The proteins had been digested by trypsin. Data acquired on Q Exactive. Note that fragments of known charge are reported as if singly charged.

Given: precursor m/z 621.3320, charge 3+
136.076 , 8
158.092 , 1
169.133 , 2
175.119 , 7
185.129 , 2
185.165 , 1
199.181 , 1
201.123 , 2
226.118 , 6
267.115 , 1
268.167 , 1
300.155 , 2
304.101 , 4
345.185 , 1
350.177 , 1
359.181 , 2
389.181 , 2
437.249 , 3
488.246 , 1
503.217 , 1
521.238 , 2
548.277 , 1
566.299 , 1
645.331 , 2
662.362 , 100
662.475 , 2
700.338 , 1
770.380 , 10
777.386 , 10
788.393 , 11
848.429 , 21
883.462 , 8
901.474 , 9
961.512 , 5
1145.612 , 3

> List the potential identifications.
TGTFNPVALLADPQYVR
Assignment confidence: confident, 99%

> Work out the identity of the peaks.
imm. Y = 136.076, y1-NH3 = 158.092, y1 = 175.119, int(AL) = 185.129, int(PQ) = 226.118, int(PVA) = 268.167, int(LAD) = 300.155, b4-H2O = 389.181, y3 = 437.249, int(PQYV) = 488.246, b5-H2O = 503.217, b5 = 521.238, y4-NH3 = 548.277, y5-NH3 = 645.331, y5 = 662.362, b7-NH3 = 700.338, b8-H2O = 770.380, y6 = 777.386, b8 = 788.393, y7 = 848.429, b9-H2O = 883.462, b9 = 901.474, y8 = 961.512, y10 = 1145.612

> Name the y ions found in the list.
y1, y3, y5, y6, y7, y8 and y10.

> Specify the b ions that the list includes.
b5, b8 and b9.

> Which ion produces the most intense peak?
m/z 662.362 is due to y5, that is, the last 5 residues (PQYVR), charge 1+.

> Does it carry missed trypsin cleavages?
Zero.